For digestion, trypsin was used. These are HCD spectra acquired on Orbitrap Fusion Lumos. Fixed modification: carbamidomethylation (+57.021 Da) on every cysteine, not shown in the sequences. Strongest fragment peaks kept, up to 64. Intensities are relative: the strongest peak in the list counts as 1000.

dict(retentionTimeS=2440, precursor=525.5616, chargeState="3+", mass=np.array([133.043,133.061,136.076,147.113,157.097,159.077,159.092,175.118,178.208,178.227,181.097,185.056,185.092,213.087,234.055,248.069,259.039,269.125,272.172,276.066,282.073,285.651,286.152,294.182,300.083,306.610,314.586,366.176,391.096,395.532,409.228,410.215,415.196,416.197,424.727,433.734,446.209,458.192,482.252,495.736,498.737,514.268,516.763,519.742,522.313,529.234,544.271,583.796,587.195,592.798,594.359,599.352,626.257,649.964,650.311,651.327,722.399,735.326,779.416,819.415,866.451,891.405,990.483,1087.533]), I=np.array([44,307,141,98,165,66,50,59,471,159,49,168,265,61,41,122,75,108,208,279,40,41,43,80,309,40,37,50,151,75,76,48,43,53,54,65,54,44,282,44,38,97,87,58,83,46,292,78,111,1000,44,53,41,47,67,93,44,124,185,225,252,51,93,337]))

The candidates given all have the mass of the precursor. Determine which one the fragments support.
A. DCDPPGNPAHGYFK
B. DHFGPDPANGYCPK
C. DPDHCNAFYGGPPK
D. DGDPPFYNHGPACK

Best fit: A
Matched ions (b and y): 13 for A, 1 for B, 2 for C and 1 for D.

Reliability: firm
Peak labels: y1 +K at 147.11, y2 +F at 294.18, y4 +GY at 514.27, y5 +H at 651.33, y7 +PA at 819.42, y7++ at 410.22, y9 +GN at 990.48, y10 +P at 1087.53, y10++ at 544.27, y11++ +P at 592.80, y11+++ at 395.53, y12++ +D at 650.31, b2 +DC at 276.07, b3 +D at 391.10, a2 at 248.07, internal-PGN at 269.13, internal-PPGN at 366.18, immonium C(cam) at 133.04, immonium Y at 136.08
Likely interfering peptide: SPSGEALHPR [z=2] - y1 at 175.12, b2 at 185.09, y2 at 272.17, b5 at 458.19, y4 at 522.31, y6 at 722.40, y7 at 779.42, y8 at 866.45